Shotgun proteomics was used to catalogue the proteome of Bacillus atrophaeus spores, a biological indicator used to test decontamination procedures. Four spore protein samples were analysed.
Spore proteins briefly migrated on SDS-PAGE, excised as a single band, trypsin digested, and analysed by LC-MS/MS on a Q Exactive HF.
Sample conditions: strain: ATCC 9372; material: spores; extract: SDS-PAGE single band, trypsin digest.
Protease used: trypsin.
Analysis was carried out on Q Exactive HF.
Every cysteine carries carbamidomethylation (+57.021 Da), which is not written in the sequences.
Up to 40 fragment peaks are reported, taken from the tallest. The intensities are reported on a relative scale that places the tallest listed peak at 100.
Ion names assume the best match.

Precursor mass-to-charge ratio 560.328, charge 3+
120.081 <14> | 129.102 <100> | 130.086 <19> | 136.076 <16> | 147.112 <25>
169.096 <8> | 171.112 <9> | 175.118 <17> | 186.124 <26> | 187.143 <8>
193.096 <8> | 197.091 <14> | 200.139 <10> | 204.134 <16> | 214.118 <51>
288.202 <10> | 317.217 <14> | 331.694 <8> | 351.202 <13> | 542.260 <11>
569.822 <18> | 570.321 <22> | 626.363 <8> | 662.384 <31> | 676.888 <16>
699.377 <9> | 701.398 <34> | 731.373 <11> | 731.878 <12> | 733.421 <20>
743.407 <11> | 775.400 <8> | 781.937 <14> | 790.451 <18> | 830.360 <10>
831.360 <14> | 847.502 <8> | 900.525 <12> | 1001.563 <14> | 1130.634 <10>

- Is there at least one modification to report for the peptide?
  No modification to report.

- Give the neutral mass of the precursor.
  1677.962 Da, which is the difference m/z − 1.00728 multiplied by 3.

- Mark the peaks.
  147.11 (y1 +K); 204.13 (y2 +G); 317.22 (y3 +I); 701.40 (y7); 351.20 (y7^2+); 900.53 (y9 +AK); 569.82 (y11^2+ +HT); 626.36 (y12^2+ +I); 676.89 (y13^2+ +T); 790.45 (y15^2+ +NI); 214.12 (b2 +VN); 129.10 (y1-18); 130.09 (y1-17); 781.94 (y15-17^2+); 197.09 (b2-17); 186.12 (a2); 171.11 (internal IG); 200.14 (internal AK); 570.32 (y11^2+ 13C)

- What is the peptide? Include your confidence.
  {"VNITIHTAKPGMVIGK": 0.99}

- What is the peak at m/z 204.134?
  The identity of the m/z 204.134 peak is y2: the last 2 residues (GK), charge 1+.

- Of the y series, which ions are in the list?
  y1, y2, y3, y7, y9, y11, y12, y13 and y15.

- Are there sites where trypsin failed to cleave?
  None.